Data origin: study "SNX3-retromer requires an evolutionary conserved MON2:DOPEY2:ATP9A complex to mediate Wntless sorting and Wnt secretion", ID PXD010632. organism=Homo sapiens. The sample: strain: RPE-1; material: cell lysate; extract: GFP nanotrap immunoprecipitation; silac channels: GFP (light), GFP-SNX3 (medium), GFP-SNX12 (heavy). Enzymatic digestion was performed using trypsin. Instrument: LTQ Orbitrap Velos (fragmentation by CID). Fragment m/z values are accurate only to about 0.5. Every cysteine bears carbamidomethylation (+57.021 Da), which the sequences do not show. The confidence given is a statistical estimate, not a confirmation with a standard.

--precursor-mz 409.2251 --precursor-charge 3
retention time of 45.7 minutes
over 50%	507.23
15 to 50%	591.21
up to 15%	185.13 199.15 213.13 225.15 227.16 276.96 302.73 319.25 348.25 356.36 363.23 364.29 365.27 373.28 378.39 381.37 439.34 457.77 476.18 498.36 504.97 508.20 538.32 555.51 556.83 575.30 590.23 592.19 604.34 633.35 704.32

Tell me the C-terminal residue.
Arginine, written R.

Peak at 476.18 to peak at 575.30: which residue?
The residue mass of valine (V) is 99.07, which matches the gap of 99.12.

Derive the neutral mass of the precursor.
A neutral mass of 1224.653 Da follows from (m/z − 1.00728) × 3.

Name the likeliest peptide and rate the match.
LVVDSHVQYR(+10.01) (0.99)

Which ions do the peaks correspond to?
  213.13 b2
  457.77 y7^2+
  476.18 y3
  498.36 y8-18^2+
  507.23 y8^2+
  556.83 y9^2+
  575.30 y4